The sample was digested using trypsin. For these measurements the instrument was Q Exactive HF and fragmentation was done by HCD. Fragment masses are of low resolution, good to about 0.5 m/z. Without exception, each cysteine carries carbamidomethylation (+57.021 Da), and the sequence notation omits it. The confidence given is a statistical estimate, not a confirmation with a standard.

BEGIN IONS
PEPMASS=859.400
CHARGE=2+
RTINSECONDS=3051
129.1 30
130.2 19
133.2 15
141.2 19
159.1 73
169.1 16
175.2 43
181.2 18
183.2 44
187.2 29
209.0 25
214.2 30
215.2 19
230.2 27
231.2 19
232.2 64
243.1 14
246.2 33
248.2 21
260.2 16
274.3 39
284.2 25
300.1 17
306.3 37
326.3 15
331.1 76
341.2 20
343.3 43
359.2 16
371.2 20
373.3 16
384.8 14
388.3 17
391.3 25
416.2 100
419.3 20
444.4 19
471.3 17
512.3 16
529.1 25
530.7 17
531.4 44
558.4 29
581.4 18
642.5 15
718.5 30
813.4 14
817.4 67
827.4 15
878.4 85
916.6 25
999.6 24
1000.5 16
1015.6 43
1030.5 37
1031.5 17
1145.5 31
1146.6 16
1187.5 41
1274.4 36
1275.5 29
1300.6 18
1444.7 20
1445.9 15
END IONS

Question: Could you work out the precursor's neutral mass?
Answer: 1716.785 Da = 2 × (m/z − 1.00728).

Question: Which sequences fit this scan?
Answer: SWGLEDNVVCSQPAR [0.99]

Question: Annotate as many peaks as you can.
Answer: 159.1 [imm W], 175.2 [y1], 246.2 [y2 or a2], 274.3 [b2], 331.1 [b3], 343.3 [y3], 471.3 [y4], 558.4 [y5], 718.5 [y6], 817.4 [y7], 916.6 [y8], 1030.5 [y9], 1031.5 [y9 13C], 1145.5 [y10], 1146.6 [y10 13C], 1274.4 [y11], 1275.5 [y11 13C], 1444.7 [y13], 1445.9 [y13 13C]

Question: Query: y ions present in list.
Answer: y1, y3, y4, y5, y6, y7, y8, y9, y10, y11 and y13.

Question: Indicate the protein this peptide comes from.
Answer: Tax1-binding protein 1 (TAX1BP1, Q86VP1), residues 666 to 680.

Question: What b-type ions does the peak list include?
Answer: b2 and b3.